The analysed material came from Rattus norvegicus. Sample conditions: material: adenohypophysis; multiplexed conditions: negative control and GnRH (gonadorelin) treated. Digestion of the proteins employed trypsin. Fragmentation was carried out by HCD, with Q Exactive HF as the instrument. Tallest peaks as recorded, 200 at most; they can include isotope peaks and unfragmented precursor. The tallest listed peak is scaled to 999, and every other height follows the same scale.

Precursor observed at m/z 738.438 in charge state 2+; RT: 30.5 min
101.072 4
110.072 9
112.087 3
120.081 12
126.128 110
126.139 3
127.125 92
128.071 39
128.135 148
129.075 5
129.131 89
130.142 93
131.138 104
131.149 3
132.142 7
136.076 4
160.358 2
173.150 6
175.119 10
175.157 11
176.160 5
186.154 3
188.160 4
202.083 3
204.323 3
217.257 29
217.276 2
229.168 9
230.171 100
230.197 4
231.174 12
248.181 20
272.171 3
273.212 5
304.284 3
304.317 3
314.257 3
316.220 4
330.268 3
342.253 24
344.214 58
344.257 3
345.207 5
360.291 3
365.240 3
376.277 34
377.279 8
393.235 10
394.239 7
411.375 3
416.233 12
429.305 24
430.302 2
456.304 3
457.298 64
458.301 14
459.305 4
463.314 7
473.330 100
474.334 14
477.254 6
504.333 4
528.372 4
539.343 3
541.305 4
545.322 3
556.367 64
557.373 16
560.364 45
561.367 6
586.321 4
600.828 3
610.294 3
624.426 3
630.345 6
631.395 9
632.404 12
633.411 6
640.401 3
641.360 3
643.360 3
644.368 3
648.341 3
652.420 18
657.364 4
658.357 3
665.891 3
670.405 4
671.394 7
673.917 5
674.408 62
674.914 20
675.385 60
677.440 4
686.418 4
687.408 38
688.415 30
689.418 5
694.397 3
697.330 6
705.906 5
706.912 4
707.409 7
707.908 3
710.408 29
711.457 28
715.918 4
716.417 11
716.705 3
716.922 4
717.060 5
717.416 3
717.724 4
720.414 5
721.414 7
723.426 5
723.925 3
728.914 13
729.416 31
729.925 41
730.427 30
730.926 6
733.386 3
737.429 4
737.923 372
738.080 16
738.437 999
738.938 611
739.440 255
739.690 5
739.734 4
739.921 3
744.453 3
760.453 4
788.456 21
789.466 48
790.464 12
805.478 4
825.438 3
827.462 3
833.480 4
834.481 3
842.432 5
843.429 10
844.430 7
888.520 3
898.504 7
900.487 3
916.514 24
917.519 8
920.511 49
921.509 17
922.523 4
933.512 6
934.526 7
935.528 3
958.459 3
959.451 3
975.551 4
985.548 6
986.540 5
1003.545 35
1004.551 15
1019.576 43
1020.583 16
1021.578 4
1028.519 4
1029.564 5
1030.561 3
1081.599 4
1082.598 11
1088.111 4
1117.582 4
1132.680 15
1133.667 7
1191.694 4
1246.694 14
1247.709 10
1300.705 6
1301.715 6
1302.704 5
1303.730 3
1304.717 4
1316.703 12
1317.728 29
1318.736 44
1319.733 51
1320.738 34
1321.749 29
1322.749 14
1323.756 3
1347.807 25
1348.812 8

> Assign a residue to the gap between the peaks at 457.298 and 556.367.
Peak-to-peak difference 99.069; matches valine (V), residue mass 99.068.

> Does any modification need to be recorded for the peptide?
Yes, namely a TMT 6/10/11-plex tag on the N-terminus and a TMT 6/10/11-plex tag on K9.

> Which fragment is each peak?
101.072 imm Q; 126.128 reporter; 127.125 reporter; 128.135 reporter; 129.131 reporter; 130.142 reporter; 131.138 reporter; 131.149 reporter; 132.142 reporter 13C; 230.171 intact tag; 231.174 intact tag 13C; 316.220 a1; 344.214 b1; 376.277 y1; 377.279 y1 13C; 429.305 a2; 456.304 y2-17; 457.298 b2; 458.301 b2 13C; 459.305 b2 13C2; 473.330 y2; 474.334 y2 13C; 528.372 a3; 539.343 b3-17; 556.367 b3; 557.373 b3 13C; 560.364 y3; 561.367 y3 13C; 670.405 y4-18; 671.394 y4-17; 687.408 b4; 688.415 b4 13C; 689.418 b4 13C2; 729.925 prec-17^2; 730.427 prec-17^2 13C; 730.926 prec-17^2 13C2; 738.437 prec^2; 738.938 prec^2 13C; 739.440 prec^2 13C2; 788.456 b5; 789.466 y5; 790.464 y5 13C; 888.520 a6; 898.504 b6-18; 916.514 b6; 917.519 b6 13C; 920.511 y6; 921.509 y6 13C; 975.551 a7; 1003.545 b7; 1004.551 b7 13C; 1019.576 y7; 1020.583 y7 13C; 1021.578 y7 13C2; 1082.598 b8-18

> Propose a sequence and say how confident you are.
(tmt)-NIVMTQSPK(tmt)
Estimated confidence: almost certain, 99%

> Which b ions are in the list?
b1, b2, b3, b4, b5, b6 and b7.

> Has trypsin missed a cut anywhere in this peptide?
No site was missed.